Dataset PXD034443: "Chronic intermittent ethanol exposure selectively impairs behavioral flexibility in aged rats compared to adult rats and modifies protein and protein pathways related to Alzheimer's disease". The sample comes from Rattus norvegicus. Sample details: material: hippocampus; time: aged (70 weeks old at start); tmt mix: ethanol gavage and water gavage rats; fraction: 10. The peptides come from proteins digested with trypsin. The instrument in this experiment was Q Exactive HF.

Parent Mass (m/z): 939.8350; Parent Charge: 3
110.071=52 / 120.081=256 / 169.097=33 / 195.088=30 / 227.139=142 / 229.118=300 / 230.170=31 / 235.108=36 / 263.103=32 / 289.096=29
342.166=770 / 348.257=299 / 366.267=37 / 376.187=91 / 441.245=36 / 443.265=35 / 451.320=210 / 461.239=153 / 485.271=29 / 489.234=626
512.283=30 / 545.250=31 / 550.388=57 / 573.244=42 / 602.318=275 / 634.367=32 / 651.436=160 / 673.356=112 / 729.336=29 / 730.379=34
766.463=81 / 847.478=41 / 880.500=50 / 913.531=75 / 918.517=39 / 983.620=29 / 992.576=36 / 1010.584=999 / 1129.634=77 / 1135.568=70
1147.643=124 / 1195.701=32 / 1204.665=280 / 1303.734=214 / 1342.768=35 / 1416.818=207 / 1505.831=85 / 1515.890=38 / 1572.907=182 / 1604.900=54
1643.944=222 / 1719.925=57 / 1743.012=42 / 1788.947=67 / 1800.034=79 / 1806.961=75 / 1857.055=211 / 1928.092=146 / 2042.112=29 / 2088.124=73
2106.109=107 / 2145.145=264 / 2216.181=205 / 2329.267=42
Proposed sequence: [Acetyl]-ALDFLAGC[Carbamidomethyl]AGGVAGVIVGHPFDTVK[TMTpro]
Estimated probability: 0.99
PTMs: acetylation on the N-terminus, carbamidomethylation on C8 and a TMTpro tag on K25 | Molecular formula: C122[13C]7H202N30[15N]2O36S | Precursor error: -0.9 ppm | Matched intensity: 83% | Backbone bonds with an ion: 23 of 24 | Source protein: Mitochondrial basic amino acids transporter (Slc25a29, Q5HZE0) | Residues: 2-26 | Protein's organism: Rattus norvegicus | Measured neutral mass: 2816.483 Da
Peak labels: H immonium = 110.071 | F immonium = 120.081 | int GH = 195.088 | b2 = 227.139 | int LD = 229.118 | int DF-CO = 235.108 | int DF = 263.103 | int AGC[Carbamidomethyl] = 289.096 | b3 = 342.166 | int LDF = 376.187 | y1 = 451.320 | a4 = 461.239 | b4 = 489.234 | y2 = 550.388 | b5 = 602.318 | y3 = 651.436 | b6 = 673.356 | b7 = 730.379 | y4 = 766.463 | y5 = 913.531 | y6-H2O = 992.576 | y6 = 1010.584 | y7-H2O = 1129.634 | y7 = 1147.643 | y8 = 1204.665 | y9 = 1303.734 | y10 = 1416.818 | y11 = 1515.890 | y12 = 1572.907 | y13 = 1643.944 | y14 = 1743.012 | y15 = 1800.034 | y16 = 1857.055 | y17 = 1928.092 | y18 = 2088.124 | y19 = 2145.145 | y20 = 2216.181 | y21 = 2329.267